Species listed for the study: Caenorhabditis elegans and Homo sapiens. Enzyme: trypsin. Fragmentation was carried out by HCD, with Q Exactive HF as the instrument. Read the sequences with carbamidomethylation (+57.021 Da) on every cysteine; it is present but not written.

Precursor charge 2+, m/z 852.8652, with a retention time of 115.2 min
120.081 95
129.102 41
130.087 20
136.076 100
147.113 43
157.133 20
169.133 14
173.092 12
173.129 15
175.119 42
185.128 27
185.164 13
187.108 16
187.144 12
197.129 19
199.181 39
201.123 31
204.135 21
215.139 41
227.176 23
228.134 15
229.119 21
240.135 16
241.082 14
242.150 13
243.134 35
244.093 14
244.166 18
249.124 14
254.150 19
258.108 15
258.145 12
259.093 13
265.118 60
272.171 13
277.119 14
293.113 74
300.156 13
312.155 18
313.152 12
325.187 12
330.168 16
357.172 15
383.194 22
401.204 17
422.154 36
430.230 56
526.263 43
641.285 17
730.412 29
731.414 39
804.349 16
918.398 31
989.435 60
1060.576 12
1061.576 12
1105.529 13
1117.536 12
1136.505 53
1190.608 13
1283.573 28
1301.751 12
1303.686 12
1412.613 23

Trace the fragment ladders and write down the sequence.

With m/z 852.8652 and charge 2+, the precursor has a neutral mass of 1703.716 Da.

y ions read from the C-terminal end; the starting point is water plus a proton (19.018):
y1 175.119: +156.101 = R
y ion 526.263: +351.144 = an unresolved gap
y ion 641.285: +115.022 = D
y ion 804.349: +163.064 = Y
y ion 918.398: +114.049 = N
y ion 989.435: +71.037 = A
y ion 1136.505: +147.070 = F
y ion 1283.573: +147.068 = F
y ion 1412.613: +129.040 = E
The last y ion falls 292.11 short of MH+, which corresponds to a gap that could be E + Y

Start at 1.007 (a proton) and follow the b series from the N-terminus:
b2 293.113: +292.106 = a gap that could be E + Y
b3 422.154: +129.041 = E

What the steps support is [292.106]EFFANYD[351.144]R; they leave the rest open.

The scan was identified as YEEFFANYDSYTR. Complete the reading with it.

292.106: YE, 292.106 by calculation
351.144: SYT, 351.143 by calculation
Calculated mass 1703.710 Da; observed 1703.716 Da.

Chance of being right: 99%
Fragment ions: 120.081 [F immonium], 136.076 [Y immonium], 175.119 [y1], 241.082 [EE-H2O internal], 249.124 [EF-CO internal], 259.093 [EE internal], 265.118 [a2], 277.119 [EF internal], 293.113 [b2], 422.154 [b3], 526.263 [y4], 641.285 [y5], 804.349 [y6], 918.398 [y7], 989.435 [y8], 1136.505 [y9], 1283.573 [y10], 1412.613 [y11]